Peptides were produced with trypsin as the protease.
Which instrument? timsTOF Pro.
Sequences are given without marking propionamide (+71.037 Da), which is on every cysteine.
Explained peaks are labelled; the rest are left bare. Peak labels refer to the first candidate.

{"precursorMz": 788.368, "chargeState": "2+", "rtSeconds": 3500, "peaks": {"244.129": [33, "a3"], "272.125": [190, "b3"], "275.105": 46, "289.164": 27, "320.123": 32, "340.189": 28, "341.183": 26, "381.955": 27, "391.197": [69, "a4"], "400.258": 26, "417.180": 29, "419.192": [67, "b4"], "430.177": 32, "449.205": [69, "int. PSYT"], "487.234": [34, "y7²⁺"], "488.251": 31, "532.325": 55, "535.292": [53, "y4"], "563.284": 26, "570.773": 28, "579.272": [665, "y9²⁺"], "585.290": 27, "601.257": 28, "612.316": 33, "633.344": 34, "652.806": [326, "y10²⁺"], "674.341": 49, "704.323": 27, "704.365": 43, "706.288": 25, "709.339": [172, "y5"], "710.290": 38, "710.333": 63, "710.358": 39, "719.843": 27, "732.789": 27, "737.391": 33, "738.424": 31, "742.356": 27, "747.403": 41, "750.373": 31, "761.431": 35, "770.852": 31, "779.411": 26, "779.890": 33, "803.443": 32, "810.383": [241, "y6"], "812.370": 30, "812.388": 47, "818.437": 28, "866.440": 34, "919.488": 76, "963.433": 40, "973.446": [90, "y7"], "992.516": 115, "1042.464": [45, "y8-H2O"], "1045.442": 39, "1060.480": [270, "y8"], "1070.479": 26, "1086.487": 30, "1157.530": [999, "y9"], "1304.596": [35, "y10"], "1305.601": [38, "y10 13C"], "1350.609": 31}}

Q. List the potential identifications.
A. GDVFPSYTCTCLK 99%

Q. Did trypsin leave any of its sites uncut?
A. No site was missed.